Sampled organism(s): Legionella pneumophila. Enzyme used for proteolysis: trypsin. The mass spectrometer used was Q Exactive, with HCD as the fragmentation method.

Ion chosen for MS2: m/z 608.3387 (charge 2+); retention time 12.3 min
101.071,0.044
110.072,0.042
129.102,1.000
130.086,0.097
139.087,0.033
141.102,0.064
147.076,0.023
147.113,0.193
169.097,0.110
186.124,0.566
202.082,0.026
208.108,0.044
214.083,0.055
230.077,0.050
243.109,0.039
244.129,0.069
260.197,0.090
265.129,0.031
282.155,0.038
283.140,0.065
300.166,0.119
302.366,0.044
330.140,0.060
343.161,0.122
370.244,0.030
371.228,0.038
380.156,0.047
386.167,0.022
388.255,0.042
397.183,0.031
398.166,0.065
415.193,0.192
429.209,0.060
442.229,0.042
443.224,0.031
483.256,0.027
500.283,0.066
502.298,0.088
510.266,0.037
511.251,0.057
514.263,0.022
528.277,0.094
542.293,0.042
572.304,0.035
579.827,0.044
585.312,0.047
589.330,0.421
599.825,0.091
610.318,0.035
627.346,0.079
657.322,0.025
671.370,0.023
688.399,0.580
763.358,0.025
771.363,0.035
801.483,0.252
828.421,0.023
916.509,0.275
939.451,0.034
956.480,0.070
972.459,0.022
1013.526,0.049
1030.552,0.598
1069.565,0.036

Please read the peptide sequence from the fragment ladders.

Converting the precursor at m/z 608.3387 (2+) to neutral mass gives 1214.663 Da.

y ladder from the C-terminus, baseline water + proton = 19.018:
y1 147.113: +128.095 = K
y2 260.197: +113.084 = L/I
y3 388.255: +128.058 = Q
y4 502.298: +114.043 = N
y5 589.330: +87.032 = S
y6 688.399: +99.069 = V
y7 801.483: +113.084 = L/I
y8 916.509: +115.026 = D
y9 1030.552: +114.043 = N
Subtract the last y ion from the whole peptide (MH+): 185.12 = a gap consistent with G + K

b ladder, read from the N-terminal end, beginning with a proton (1.007):
b2 186.124: +185.117 = a gap consistent with G + K
b3 300.166: +114.042 = N
b4 415.193: +115.027 = D
b5 528.277: +113.084 = L/I
b6 627.346: +99.069 = V
b8 828.421: +201.075 = a gap consistent with N + S
b9 956.480: +128.059 = Q
b10 1069.565: +113.085 = L/I
Last b ion to MH+ minus water: 128.09 = K

What the steps support is [gap 185.117]NDLVSNQLK; they leave the rest open. Mass does not tell L from I, so L stands for either.

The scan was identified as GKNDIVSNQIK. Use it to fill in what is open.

- GK: calculated 185.116, observed 185.117
Total: 1214.662 Da calculated, 1214.663 Da from the precursor.

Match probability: 99%
Peak annotations: Q immonium at 101.071; y1-H2O at 129.102; y1-NH3 at 130.086; y1 at 147.113; b2-NH3 at 169.097; b2 at 186.124; internal-SN at 202.082; internal-ND at 230.077; internal-NQ at 243.109; y2 at 260.197; b3-H2O at 282.155; b3-NH3 at 283.140; b3 at 300.166; internal-SNQ at 330.140; internal-NDI at 343.161; y3-H2O at 370.244; y3-NH3 at 371.228; y3 at 388.255; b4-H2O at 397.183; b4-NH3 at 398.166; b4 at 415.193; internal-VSNQ at 429.209; internal-NDIV at 442.229; internal-SNQI at 443.224; a5 at 500.283; y4 at 502.298; b5-H2O at 510.266; b5-NH3 at 511.251; b5 at 528.277; y5-NH3 at 572.304; y10++ at 579.827; y5 at 589.330; precursor-NH3++ at 599.825; b6-NH3 at 610.318; b6 at 627.346; y6-NH3 at 671.370; y6 at 688.399; y7 at 801.483; b8 at 828.421; y8 at 916.509; b9-NH3 at 939.451; b9 at 956.480; y9-NH3 at 1013.526; y9 at 1030.552; b10 at 1069.565